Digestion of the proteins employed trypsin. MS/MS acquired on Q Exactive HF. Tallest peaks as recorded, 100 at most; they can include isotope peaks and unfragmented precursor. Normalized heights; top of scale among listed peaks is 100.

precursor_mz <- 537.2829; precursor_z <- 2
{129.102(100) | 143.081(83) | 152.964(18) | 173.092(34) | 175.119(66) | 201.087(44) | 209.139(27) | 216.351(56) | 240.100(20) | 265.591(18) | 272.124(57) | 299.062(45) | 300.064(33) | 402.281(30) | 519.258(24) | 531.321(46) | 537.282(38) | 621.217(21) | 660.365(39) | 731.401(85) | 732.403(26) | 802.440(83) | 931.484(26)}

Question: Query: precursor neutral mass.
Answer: Multiplying (m/z − 1.00728) by 2 gives a neutral mass of 1072.551 Da.

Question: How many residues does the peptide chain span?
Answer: Peptide length = 10 residues.

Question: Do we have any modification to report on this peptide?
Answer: None to report.

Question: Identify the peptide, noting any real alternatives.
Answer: AAEAAEEVKR (99%)

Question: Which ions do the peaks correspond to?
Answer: 143.08 b2, 173.09 int(AE-CO), 175.12 y1, 201.09 int(AE), 272.12 b3, 402.28 y3, 531.32 y4, 537.28 p²⁺, 660.37 y5, 731.40 y6, 732.40 y6 iso1, 802.44 y7, 931.48 y8

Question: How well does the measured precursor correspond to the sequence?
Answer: Against the calculated m/z of 537.2829, the error is 0.0 ppm.

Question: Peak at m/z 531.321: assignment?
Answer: m/z 531.321 = y4; the last 4 residues (EVKR), charge 1+.